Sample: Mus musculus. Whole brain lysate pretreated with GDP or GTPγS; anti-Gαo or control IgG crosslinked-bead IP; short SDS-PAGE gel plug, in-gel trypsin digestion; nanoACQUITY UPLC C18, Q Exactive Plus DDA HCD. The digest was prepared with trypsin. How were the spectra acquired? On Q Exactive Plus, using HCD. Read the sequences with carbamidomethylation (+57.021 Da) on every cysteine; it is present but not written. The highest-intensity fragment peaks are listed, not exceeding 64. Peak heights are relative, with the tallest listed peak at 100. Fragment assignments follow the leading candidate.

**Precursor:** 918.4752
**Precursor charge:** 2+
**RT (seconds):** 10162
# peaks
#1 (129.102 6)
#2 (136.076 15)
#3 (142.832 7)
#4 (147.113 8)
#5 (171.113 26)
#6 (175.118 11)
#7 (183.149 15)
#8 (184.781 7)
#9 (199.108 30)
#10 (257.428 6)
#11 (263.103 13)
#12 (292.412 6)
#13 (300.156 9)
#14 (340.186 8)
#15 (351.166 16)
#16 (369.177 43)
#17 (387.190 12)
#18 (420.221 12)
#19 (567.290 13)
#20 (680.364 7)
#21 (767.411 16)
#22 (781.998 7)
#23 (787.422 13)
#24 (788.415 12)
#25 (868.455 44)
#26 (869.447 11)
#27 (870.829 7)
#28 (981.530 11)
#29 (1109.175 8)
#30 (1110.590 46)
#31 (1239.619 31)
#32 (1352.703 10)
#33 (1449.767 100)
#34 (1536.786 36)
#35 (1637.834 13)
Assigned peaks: 171.113 is a2; 175.118 is y1; 199.108 is b2; 300.156 is b3; 340.186 is int PLE; 369.177 is b4-18; 387.190 is b4; 420.221 is y4; 567.290 is y5; 680.364 is y6; 767.411 is y7; 868.455 is y8; 981.530 is y9; 1110.590 is y10; 1239.619 is y11; 1352.703 is y12; 1449.767 is y13; 1536.786 is y14; 1637.834 is y15
Interpretation: TPTSPLEELTSLFTSGR (secure)
Chemical formula: C80H130N20O29; Theoretical neutral mass: 1834.9313 Da; Explained intensity: 75%; Cleavages seen: 13 of 16; Protein's organism: Mus musculus; Observed mass: 1834.936 Da; Order taken from the database: T1-P2, T14-G16